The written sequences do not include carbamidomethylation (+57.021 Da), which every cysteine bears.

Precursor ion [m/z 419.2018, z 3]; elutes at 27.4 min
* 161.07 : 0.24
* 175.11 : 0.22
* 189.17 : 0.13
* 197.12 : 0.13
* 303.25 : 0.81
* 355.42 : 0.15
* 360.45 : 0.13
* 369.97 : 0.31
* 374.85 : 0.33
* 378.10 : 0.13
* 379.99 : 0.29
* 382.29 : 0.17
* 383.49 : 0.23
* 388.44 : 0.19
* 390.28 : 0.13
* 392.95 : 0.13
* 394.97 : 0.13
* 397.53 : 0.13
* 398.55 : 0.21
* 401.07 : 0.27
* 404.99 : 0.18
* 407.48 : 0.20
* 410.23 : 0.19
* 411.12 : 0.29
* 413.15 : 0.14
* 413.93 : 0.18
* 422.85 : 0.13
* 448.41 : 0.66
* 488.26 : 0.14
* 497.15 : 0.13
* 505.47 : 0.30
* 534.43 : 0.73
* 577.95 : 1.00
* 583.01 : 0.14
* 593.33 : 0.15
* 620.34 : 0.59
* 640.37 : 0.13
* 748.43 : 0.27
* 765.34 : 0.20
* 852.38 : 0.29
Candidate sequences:
1. TSGDFKDSDKR (prob. 99%)
Molecular formula: C51H82N16O21; Bonds covered: 7 of 10; From protein: Cytosolic purine 5'-nucleotidase (NT5C2, A0A6J0TJU0); Residues: 526-536; Measured neutral mass: 1254.584 Da
Fragment assignments:
a2 161.07
y1 175.11
b2 189.17
y2 303.25
y6(2+) 374.85
y7(2+) 448.41
y4-NH3 488.26
y9(2+) 534.43
y10(2+) 577.95
y5 620.34
y6 748.43

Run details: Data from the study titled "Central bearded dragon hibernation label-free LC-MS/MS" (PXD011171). Organism: Pogona vitticeps. Proteolysis: trypsin. Acquired on Orbitrap Fusion Lumos. Fragment masses are of low resolution, good to about 0.5 m/z.